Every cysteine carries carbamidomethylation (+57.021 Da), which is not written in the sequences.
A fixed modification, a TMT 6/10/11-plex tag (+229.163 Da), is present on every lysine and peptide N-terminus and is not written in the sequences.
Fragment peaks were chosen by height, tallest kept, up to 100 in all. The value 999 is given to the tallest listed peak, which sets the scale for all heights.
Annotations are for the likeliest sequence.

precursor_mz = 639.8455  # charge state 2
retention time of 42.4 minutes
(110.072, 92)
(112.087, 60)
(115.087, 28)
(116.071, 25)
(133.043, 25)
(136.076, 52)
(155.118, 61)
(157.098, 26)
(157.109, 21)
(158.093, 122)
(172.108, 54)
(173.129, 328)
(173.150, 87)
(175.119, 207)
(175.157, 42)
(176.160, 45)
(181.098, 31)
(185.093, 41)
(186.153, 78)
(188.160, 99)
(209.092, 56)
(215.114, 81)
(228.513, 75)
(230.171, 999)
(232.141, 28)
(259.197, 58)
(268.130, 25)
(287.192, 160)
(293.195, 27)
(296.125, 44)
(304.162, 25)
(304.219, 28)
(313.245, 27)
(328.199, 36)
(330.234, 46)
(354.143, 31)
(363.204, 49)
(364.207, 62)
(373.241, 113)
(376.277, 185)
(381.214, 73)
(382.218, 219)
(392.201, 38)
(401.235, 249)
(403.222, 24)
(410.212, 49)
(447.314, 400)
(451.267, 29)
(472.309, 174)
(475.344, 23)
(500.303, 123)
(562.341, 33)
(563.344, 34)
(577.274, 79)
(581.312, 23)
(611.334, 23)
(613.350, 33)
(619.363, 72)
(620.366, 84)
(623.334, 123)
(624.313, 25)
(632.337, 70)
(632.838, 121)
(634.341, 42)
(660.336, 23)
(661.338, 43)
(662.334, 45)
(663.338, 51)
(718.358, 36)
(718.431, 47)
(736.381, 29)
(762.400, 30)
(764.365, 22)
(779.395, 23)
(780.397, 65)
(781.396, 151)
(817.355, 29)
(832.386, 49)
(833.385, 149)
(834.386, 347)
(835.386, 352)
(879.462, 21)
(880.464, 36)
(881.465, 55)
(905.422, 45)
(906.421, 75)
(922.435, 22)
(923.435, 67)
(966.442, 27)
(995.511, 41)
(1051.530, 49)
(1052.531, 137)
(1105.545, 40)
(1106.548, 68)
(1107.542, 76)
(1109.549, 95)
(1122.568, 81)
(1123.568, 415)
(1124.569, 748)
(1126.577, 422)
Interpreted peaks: 376.277 [y1 +K] | 447.314 [y2 +A] | 562.341 [y3 +D] | 619.363 [y4 +G] | 779.395 [y5 +C] | 287.192 [b1 +G] | 401.235 [b2 +N] | 500.303 [b3 +V] | 660.336 [b4 +C] | 832.386 [b6 +GD] | 259.197 [a1] | 373.241 [a2] | 472.309 [a3] | 632.337 [a4] | 133.043 [imm. C(cam)] | 230.171 [intact tag]
Plausible peptides:
1. GNVCGDAK: high
Backbone bonds with an ion: 7 of 7
Protein's organism: Saccharomyces cerevisiae

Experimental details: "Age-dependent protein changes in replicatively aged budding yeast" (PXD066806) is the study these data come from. The biological source of the sample is Saccharomyces cerevisiae. Sample conditions: strain: BY4743 (diploid); material: isolated nuclei. For digestion, trypsin was used. Spectra were acquired on Q Exactive.